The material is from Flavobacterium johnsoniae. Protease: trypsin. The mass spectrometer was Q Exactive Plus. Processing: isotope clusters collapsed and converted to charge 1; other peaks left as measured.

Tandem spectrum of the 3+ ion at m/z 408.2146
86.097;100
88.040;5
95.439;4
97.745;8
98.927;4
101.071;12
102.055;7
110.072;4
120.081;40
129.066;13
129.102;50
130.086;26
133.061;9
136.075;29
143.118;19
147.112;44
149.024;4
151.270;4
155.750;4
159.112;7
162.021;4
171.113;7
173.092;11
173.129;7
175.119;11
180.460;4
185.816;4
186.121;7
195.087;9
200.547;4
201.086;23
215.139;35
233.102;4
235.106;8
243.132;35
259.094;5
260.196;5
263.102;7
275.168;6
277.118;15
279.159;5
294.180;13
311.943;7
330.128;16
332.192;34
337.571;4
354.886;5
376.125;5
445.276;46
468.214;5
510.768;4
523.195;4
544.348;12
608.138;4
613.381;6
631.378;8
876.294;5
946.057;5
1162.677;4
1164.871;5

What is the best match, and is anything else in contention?
AEEYVSVLGQK
ID confidence: 99%
Runners-up: none close

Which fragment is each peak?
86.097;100 imm(L/I)
88.040;5 unknown
95.439;4 unknown
97.745;8 unknown
98.927;4 unknown
101.071;12 imm(Q)
102.055;7 imm(E)
110.072;4 unknown
120.081;40 unknown
129.066;13 unknown
129.102;50 y(1)-H2O
130.086;26 y(1)-NH3
133.061;9 unknown
136.075;29 imm(Y)
143.118;19 LG-CO internal
147.112;44 y(1)
149.024;4 unknown
151.270;4 unknown
155.750;4 unknown
159.112;7 unknown
162.021;4 unknown
171.113;7 LG internal
173.092;11 a(2)
173.129;7 unknown
175.119;11 unknown
180.460;4 unknown
185.816;4 unknown
186.121;7 unknown
195.087;9 unknown
200.547;4 unknown
201.086;23 b(2)
215.139;35 unknown
233.102;4 unknown
235.106;8 unknown
243.132;35 unknown
259.094;5 EE internal
260.196;5 unknown
263.102;7 unknown
275.168;6 y(2)
277.118;15 unknown
279.159;5 unknown
294.180;13 unknown
311.943;7 unknown
330.128;16 b(3)
332.192;34 y(3)
337.571;4 unknown
354.886;5 unknown
376.125;5 unknown
445.276;46 y(4)
468.214;5 unknown
510.768;4 unknown
523.195;4 unknown
544.348;12 y(5)
608.138;4 unknown
613.381;6 unknown
631.378;8 y(6)
876.294;5 unknown
946.057;5 unknown
1162.677;4 unknown
1164.871;5 unknown

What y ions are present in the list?
y1, y2, y3, y4, y5 and y6.

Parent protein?
DUF541 domain-containing protein (SAMN05444388_11433, A0A1M6XYU0), residues 163 to 173.

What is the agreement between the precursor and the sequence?
Expected m/z 408.2153; deviation -1.8 ppm.